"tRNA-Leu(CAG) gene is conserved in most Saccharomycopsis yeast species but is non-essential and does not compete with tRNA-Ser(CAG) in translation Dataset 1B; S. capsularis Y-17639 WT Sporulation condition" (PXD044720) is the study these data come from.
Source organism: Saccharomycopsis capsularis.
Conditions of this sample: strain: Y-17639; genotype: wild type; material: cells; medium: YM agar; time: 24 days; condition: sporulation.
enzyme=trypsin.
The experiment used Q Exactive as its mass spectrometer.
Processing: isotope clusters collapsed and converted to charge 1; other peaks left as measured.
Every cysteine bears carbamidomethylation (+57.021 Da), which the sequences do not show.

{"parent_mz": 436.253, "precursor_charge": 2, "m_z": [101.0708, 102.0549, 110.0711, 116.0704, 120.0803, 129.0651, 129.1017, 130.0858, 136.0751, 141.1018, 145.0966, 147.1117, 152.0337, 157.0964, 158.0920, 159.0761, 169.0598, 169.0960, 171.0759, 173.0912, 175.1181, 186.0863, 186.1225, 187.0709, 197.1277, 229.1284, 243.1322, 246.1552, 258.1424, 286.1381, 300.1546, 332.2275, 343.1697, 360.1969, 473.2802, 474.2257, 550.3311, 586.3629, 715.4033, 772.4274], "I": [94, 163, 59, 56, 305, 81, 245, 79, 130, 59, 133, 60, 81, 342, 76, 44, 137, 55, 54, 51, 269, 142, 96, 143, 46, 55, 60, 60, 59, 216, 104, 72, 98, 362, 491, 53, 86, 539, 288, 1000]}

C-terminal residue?
R = arginine.

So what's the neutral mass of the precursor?
870.491 Da, obtained as 2 × (m/z − 1.00728).

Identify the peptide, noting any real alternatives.
VGELINAR (almost certain)

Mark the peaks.
772.4274	y7
586.3629	y5
473.2802	y4
360.1969	y3
157.0964	b2
715.4033	y6
175.1181	y1
129.1017	a2
286.1381	b3
102.0549	imm E
187.0709	int. GE
186.0863	int. NA
169.0598	int. GE-H2O
300.1546	int. GEL
343.1697	y3-NH3
158.0920	y1-NH3
246.1552	y2
243.1322	int. EL
258.1424	a3
229.1284	y2-NH3
159.0761	int. GE-CO

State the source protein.
Translation initiation factor RLI1 (DASC09_002860, A0AAV5QDY8, Saccharomycopsis crataegensis), residues 189 to 196.

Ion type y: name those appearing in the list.
y1, y2, y3, y4, y5, y6 and y7.